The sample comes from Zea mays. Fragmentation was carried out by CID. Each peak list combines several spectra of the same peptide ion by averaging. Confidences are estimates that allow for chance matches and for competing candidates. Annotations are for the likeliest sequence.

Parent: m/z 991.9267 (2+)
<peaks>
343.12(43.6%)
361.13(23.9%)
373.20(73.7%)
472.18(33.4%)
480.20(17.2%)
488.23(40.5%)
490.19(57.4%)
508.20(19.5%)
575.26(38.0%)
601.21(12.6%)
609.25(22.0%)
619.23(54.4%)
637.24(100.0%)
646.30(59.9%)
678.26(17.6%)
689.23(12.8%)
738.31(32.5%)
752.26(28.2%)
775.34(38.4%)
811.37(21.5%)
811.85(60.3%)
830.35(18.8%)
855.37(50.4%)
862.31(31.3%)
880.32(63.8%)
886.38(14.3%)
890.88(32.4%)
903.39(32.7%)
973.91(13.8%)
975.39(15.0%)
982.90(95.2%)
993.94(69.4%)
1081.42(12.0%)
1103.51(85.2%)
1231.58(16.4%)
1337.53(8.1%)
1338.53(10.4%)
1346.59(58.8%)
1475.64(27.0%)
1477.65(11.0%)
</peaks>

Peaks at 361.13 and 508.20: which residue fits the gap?
Gap: 147.07 | Match: phenylalanine (F) | Residue mass: 147.07

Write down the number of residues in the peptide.
18 residues in total.

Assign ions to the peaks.
y3 +PEK (373.20), y4 +D (488.23), y5 +S (575.26), y6 +A (646.30), y7 +E (775.34), y8 +Q (903.39), y10 +LS (1103.51), y11 +Q (1231.58), y12 +N[Deamidated] (1346.59), y13 +E (1475.64), y13^2 (738.31), y14^2 +F (811.85), y15^2 +S (855.37), y16^2 +A (890.88), b4 (361.13), b5 +F (508.20), b6 +E (637.24), b7 +N[Deamidated] (752.26), b8 +Q (880.32), b12 (1337.53), y8-NH3 (886.38), b4-H2O (343.12), b5-H2O (490.19), b6-H2O (619.23), b8-H2O (862.31), b9-H2O (975.39), a5 (480.20), a6 (609.25), precursor-H2O^2 (982.90), b12+i (1338.53)

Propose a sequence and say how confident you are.
DSASFEN[Deamidated]QLSQEASDPEK
Probability: 0.99

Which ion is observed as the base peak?
That peak, m/z 637.24, is b6: the first 6 residues (DSASFE), charge 1+.

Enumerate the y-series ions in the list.
y3, y4, y5, y6, y7, y8, y10, y11, y12, y13, y14, y15 and y16.